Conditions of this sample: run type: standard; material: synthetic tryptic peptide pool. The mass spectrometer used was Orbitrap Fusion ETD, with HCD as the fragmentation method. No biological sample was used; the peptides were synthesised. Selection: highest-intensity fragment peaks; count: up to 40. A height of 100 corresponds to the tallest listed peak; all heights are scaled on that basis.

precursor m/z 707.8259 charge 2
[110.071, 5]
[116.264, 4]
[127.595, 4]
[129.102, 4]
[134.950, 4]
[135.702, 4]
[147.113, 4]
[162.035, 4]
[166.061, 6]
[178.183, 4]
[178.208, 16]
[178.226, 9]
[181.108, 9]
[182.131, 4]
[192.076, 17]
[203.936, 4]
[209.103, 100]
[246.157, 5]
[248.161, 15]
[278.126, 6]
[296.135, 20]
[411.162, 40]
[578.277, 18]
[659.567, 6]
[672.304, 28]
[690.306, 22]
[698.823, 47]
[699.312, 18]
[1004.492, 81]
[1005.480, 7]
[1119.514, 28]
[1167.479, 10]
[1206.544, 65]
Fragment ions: 147.113: y1 +K | 248.161: y2 +T | 578.277: y6 | 1004.492: y10 | 1119.514: y11 +D | 1206.544: y12 +S | 672.304: y13 2+ +H | 209.103: b2 +AH | 296.135: b3 +S | 411.162: b4 +D | 1167.479: b12 | 129.102: y1-H2O | 278.126: b3-H2O | 181.108: a2 | 698.823: precursor-H2O 2+ | 699.312: precursor-NH3 2+ | 110.071: H immonium | 1005.480: y10 13C
Suggested sequence: AHSDPESLGGTDTK, probability 99%
Backbone bonds with an ion: 7 of 13
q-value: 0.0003
Peptide ends: one end was not made by the enzyme